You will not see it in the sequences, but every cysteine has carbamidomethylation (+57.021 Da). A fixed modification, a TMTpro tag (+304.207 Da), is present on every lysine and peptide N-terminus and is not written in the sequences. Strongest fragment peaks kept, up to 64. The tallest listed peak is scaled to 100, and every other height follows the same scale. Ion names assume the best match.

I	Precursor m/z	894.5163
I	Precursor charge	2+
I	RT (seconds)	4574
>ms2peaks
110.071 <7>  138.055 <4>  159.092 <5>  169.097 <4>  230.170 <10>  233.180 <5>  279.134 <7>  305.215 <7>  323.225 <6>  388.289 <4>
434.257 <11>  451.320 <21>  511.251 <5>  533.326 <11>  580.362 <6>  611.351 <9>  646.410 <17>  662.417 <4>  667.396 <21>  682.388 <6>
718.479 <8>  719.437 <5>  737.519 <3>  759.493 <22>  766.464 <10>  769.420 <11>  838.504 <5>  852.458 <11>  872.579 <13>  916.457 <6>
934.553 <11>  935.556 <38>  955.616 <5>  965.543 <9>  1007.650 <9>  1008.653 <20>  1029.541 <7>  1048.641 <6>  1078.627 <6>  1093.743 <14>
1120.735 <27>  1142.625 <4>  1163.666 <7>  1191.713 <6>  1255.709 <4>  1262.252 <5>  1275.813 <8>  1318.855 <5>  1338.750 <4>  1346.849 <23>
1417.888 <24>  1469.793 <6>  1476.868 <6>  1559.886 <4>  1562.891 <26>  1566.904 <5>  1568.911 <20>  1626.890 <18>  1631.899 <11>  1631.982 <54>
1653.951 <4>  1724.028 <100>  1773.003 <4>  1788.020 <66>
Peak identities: intact tag 305.215; b1 434.257; y1 451.320; b2 533.326; y2 611.351; b3 646.410; y3 682.388; b4 759.493; y4 769.420; y5-64 852.458; b5 872.579; y5 916.457; b6-64 955.616; y6-64 965.543; y6 1029.541; y7-64 1078.627; y7 1142.625; y8-64 1191.713; y8 1255.709; p 1788.020
Peptide call: EVLLLM(+15.99)SACK
ID confidence: high, 99%
Mods: oxidation on M6; Monoisotopic mass: 1787.0182 Da; Error: -0.1 ppm; Matched intensity: 30%; Cleavages seen: 9 of 9; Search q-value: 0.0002; Neutral mass: 1787.018 Da; Residues whose order the peaks leave open: none
Likely co-fragmented peptide: KGVNLPGAAVDLPAVSEK [z=3] - y2 580.362; y3 667.396; y4 766.464; y6 934.553; b4 1007.650; b5 1120.735

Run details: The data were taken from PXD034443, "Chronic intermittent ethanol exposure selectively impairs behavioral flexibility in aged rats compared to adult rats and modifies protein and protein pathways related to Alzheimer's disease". Sample from Rattus norvegicus. Sample conditions: material: hippocampus; time: young adult (8 weeks old at start); tmt mix: ethanol gavage and water gavage rats; fraction: 11. The proteins were cleaved with trypsin. Instrument of acquisition: Q Exactive HF.